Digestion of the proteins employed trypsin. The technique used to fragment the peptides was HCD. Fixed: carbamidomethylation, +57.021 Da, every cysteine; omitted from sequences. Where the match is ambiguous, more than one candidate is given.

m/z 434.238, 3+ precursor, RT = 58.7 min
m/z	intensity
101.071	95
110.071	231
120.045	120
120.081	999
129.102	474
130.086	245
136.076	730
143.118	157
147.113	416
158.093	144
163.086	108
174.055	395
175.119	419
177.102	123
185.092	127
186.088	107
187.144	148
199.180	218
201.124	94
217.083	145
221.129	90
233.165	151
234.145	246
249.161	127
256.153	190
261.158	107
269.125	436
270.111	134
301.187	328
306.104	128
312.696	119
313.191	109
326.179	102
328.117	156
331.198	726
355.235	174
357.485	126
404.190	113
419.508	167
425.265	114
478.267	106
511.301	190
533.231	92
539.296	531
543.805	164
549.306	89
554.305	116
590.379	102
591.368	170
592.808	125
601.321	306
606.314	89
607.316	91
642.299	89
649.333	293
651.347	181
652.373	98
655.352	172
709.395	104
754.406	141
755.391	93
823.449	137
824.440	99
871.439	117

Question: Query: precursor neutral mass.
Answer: The m/z less the proton mass (1.00728), all multiplied by 3, is 1299.692 Da.

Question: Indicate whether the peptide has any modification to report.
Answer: Negative.

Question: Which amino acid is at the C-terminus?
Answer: Lysine (K)

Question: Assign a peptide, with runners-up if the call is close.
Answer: {"VDRPALGNFPSK": "almost certain"}

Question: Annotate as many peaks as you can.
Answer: y1 (147.113), y2 (234.145), y3 (331.198), y4 (478.267), y6 (649.333), y10 2+ (543.805), y11 2+ (601.321), b5 (539.296), b6 (652.373), b7 (709.395), b8 (823.449), y1-H2O (129.102), y1-NH3 (130.086), y3-H2O (313.191), y11-NH3 2+ (592.808), b3-H2O 2+ (177.102), a5 (511.301), immonium F (120.081)